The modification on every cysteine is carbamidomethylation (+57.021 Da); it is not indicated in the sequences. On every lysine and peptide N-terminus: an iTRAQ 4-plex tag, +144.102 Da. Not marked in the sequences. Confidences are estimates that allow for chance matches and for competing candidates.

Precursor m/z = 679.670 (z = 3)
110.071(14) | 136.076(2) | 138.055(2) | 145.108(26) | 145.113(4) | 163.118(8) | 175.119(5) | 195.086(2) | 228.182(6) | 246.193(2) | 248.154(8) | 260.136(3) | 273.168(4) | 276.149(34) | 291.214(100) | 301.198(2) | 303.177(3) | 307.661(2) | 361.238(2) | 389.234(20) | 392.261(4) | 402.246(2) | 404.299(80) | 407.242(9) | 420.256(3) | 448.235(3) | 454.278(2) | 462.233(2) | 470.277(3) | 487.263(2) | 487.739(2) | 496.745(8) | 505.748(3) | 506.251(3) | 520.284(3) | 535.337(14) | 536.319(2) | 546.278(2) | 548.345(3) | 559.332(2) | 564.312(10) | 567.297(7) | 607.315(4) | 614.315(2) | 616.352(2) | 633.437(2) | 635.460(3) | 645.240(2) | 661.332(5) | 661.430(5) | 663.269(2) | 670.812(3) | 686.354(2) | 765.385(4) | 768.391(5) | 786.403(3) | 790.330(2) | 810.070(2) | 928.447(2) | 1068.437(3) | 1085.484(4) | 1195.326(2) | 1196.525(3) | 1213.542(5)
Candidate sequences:
  GHFQATHSVYSASGGDK (very high)
Mods: only the fixed ones
Theoretical neutral mass: 2035.9955 Da
Matched intensity: 39%
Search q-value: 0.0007
Species: Mus musculus
Order not fixed by the main ion series: G1-Q4, A5-T6, S11-A12, G14-D16
Peak assignments:
110.071(14) "immonium H" | 136.076(2) "immonium Y" | 138.055(2) "none" | 145.108(26) "whole tag" | 145.113(4) "none" | 163.118(8) "none" | 175.119(5) "none" | 195.086(2) "none" | 228.182(6) "none" | 246.193(2) "none" | 248.154(8) "none" | 260.136(3) "none" | 273.168(4) "none" | 276.149(34) "none" | 291.214(100) "y1" | 301.198(2) "none" | 303.177(3) "none" | 307.661(2) "b4²⁺" | 361.238(2) "none" | 389.234(20) "none" | 392.261(4) "none" | 402.246(2) "none" | 404.299(80) "none" | 407.242(9) "none" | 420.256(3) "none" | 448.235(3) "none" | 454.278(2) "none" | 462.233(2) "b7²⁺" | 470.277(3) "none" | 487.263(2) "none" | 487.739(2) "none" | 496.745(8) "b8-H2O²⁺" | 505.748(3) "b8²⁺" | 506.251(3) "b8²⁺+i" | 520.284(3) "y4" | 535.337(14) "none" | 536.319(2) "none" | 546.278(2) "b9-H2O²⁺" | 548.345(3) "none" | 559.332(2) "none" | 564.312(10) "none" | 567.297(7) "none" | 607.315(4) "y5" | 614.315(2) "b4" | 616.352(2) "none" | 633.437(2) "none" | 635.460(3) "none" | 645.240(2) "none" | 661.332(5) "y6-NH3" | 661.430(5) "none" | 663.269(2) "none" | 670.812(3) "none" | 686.354(2) "none" | 765.385(4) "y7" | 768.391(5) "b6-H2O" | 786.403(3) "b6" | 790.330(2) "none" | 810.070(2) "none" | 928.447(2) "y8" | 1068.437(3) "none" | 1085.484(4) "none" | 1195.326(2) "none" | 1196.525(3) "none" | 1213.542(5) "none"

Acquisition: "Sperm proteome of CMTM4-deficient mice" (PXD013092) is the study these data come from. Taxon: Mus musculus. Conditions of this sample: material: sperm; itraq mix: Cmtm4 knockout and wild type. Digestion: trypsin. Spectrometer: Q Exactive.